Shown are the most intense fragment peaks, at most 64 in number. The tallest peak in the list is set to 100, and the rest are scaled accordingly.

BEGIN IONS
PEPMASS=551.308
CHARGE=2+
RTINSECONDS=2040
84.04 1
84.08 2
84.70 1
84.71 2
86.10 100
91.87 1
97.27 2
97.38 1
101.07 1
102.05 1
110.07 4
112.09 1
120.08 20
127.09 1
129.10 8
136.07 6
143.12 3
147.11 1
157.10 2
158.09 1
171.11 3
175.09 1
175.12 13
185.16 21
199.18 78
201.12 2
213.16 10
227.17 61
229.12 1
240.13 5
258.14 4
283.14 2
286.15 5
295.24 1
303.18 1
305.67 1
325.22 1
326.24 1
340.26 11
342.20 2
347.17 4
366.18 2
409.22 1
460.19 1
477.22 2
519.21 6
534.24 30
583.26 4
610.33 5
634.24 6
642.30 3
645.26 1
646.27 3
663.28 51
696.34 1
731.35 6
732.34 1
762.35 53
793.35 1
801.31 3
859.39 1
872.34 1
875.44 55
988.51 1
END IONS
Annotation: E-H2O immonium = 84.04 | L/I immonium = 86.10 | Q immonium = 101.07 | E immonium = 102.05 | R-NH3 immonium = 112.09 | y1-NH3 = 158.09 | y1 = 175.12 | int. IV-CO = 185.16 | a2 = 199.18 | int. VE-CO = 201.12 | int. IV = 213.16 | b2 = 227.17 | int. VE = 229.12 | y2-NH3 = 286.15 | y2 = 303.18 | int. IIV = 326.24 | b3 = 340.26 | int. IVE = 342.20 | y3-NH3 = 460.19 | y3 = 477.22 | y4 = 534.24 | y5 = 663.28 | y6 = 762.35 | y7 = 875.44 | y8 = 988.51
Matches:
- LIIVEGC[Propionamide]QR	99%
Bond coverage: 8 of 8 | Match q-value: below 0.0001 | Neutral mass: 1100.601 Da

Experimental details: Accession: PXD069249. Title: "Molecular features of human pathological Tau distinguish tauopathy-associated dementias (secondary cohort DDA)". Material from Homo sapiens was analysed. Brain homogenised, sarkosyl-insoluble fraction isolated, FASP digestion with trypsin, C18 desalting; nanoLC (120 min gradient, C18) on Q Exactive, label-free DDA with HCD. The sample: material: brain tissue, Brodmann area 39; extract: sarkosyl-insoluble fraction; clinical group: Pick's disease. The enzyme used for digestion was trypsin. Data were collected with HCD fragmentation on Q Exactive HF.